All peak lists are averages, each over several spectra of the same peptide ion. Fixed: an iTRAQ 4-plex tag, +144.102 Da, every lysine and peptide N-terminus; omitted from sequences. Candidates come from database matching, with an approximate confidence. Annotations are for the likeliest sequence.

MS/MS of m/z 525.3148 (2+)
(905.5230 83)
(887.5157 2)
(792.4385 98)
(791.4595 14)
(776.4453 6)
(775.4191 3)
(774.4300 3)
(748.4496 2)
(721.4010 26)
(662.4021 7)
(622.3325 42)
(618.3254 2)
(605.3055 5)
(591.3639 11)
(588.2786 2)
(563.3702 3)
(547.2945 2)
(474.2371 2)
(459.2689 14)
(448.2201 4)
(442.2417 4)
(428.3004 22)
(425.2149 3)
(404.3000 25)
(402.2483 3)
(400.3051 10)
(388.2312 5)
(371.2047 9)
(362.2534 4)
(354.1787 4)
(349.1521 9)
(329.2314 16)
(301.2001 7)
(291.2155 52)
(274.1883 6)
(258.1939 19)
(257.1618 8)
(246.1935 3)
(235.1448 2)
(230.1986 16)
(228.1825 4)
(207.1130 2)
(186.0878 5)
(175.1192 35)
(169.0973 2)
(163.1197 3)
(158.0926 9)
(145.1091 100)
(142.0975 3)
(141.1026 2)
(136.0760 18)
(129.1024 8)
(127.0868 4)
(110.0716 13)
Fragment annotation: 175.1192 is y1 +R, 274.1883 is y2 +V, 388.2312 is y3 +N, 459.2689 is y4 +A, 622.3325 is y5 +Y, 721.4010 is y6 +V, 792.4385 is y7 +A, 258.1939 is b1 +I, 329.2314 is b2 +A, 428.3004 is b3 +V, 591.3639 is b4 +Y, 662.4021 is b5 +A, 776.4453 is b6 +N, 158.0926 is y1-NH3, 257.1618 is y2-NH3, 371.2047 is y3-NH3, 442.2417 is y4-NH3, 605.3055 is y5-NH3, 775.4191 is y7-NH3, 230.1986 is a1, 400.3051 is a3, 563.3702 is a4, 748.4496 is a6, 186.0878 is internal AN, 349.1521 is internal YAN, 448.2201 is internal VYAN, 136.0760 is Y immonium, 145.1091 is cleaved tag
Interpretation: IAVYANVR
Estimated confidence: very strong, 99%
Modifications: only the fixed ones | Theoretical neutral mass: 1048.6151 Da | Matched intensity: 67%

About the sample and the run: Species sampled: Plasmodium falciparum. Ions fragmented via HCD.